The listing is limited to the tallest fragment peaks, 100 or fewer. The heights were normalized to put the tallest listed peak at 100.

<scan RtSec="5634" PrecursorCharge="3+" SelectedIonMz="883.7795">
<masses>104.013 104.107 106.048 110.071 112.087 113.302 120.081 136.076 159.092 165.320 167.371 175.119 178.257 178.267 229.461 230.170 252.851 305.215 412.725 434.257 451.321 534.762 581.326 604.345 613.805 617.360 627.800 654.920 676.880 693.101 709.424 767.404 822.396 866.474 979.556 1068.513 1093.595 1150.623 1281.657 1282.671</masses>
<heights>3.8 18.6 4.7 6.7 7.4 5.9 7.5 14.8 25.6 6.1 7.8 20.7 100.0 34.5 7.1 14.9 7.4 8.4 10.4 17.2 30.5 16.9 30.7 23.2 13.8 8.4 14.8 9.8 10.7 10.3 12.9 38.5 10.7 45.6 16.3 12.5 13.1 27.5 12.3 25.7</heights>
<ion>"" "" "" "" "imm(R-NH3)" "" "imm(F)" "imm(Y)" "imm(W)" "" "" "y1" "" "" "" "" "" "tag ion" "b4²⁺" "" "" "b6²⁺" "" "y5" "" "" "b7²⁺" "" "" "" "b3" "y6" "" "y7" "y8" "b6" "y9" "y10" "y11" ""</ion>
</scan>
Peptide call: EFK(tmtpro)DEDWNMGNIVYTLTNR
Confidence in the match: 90%
Close rivals: none
Molecular formula: C111[13C]7H178N28[15N]2O37S
Calculated monoisotopic mass: 2648.2865 Da
Error: +11.4 ppm
Intensity explained: 46%
Cleavages seen: 12 of 18
Neutral mass: 2648.317 Da

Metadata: Organism of origin: Mus musculus. Sample details: material: heart. The proteins underwent trypsin digestion. Acquired on Orbitrap Fusion Lumos with HCD.